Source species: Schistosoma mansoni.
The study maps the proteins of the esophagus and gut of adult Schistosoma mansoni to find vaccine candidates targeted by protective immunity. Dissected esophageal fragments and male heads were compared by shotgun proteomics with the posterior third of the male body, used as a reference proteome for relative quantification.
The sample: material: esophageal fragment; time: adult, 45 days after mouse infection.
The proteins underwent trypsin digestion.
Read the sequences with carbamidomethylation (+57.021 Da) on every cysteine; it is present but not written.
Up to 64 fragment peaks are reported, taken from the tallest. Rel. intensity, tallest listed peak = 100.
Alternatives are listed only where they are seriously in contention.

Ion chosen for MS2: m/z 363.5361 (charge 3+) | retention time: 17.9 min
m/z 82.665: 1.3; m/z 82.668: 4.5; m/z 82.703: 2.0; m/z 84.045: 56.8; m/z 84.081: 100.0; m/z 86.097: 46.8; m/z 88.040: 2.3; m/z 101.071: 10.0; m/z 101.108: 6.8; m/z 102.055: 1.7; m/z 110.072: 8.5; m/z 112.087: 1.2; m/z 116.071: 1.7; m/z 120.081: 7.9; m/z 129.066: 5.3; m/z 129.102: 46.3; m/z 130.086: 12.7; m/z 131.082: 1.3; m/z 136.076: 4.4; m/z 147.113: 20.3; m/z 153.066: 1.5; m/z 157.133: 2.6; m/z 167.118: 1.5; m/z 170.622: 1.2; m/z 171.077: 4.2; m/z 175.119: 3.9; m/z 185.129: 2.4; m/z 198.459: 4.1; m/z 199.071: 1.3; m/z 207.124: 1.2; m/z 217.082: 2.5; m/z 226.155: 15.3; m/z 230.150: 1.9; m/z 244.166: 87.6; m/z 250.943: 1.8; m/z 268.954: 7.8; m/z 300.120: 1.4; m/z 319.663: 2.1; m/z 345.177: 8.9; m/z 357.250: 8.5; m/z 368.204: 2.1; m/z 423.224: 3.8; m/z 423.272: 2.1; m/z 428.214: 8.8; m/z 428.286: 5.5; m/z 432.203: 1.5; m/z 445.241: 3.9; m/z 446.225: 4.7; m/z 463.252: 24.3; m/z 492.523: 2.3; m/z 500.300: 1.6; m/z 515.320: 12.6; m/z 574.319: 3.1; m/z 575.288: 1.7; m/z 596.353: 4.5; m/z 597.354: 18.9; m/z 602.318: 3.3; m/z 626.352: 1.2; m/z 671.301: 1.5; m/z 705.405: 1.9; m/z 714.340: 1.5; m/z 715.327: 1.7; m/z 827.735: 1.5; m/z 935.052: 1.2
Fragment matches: 84.081 K-17 immonium, 244.166 y2, 84.045 Q-17 immonium, 86.097 L/I immonium, 129.102 y1-18, 147.113 y1, 226.155 y2-18, 130.086 y1-17, 515.320 y5, 101.071 Q immonium, 345.177 b3, 428.214 b4-18, 357.250 y3, 101.108 a1, 428.286 y4, 446.225 b4, 423.224 b8^2+, 88.040 D immonium, 230.150 b2, 715.327 b7-17, 714.340 b7-18, 626.352 y6-17
Best hit: KTDTQSAIPK, near certain, 99%
Modified residues: none; Molecular formula: C46H81N13O17; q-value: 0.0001; From protein: Large ribosomal subunit protein uL30 (A0A3Q0KJS8); Residues: 6-15; Protein's organism: Schistosoma mansoni; Order not shown by the fragments: K1-T2